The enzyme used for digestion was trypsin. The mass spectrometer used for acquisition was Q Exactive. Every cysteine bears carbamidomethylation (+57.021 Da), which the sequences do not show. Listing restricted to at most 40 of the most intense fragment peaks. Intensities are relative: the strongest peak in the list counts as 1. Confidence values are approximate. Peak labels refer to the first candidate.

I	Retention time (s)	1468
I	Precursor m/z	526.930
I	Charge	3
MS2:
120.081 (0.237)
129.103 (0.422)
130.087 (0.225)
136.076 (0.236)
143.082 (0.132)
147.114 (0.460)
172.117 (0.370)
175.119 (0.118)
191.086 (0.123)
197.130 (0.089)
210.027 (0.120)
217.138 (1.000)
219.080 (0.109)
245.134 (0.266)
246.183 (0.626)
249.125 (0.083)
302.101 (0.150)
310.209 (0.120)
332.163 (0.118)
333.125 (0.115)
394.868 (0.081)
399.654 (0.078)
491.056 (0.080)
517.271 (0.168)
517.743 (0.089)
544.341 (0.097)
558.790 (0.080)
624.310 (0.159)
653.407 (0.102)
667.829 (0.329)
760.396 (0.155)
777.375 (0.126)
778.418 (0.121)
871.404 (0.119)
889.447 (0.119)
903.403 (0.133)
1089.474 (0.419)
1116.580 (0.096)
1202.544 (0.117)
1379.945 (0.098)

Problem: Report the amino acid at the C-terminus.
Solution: Lysine (K)

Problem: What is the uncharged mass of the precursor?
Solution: M = (m/z − 1.00728) × 3 = 1577.768 Da.

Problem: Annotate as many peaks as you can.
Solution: 147.114: y1 | 246.183: y2 | 760.396: y7 | 889.447: y8 | 1116.580: y10 | 558.790: y10^2+ | 624.310: y11^2+ | 667.829: y12^2+ | 245.134: b2 | 332.163: b3 | 129.103: y1-H2O | 130.087: y1-NH3 | 217.138: a2 | 191.086: int(SM-CO) | 219.080: int(SM) | 302.101: int(DAD) | 333.125: int(SMN)

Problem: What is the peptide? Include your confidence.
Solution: MLSMNIEGRDADVK
Est. probability: 0.99
Not ruled out: none found

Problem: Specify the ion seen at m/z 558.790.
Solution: Assignment for m/z 558.790: y10^2+, i.e. the last 10 residues (NIEGRDADVK), charge 2+.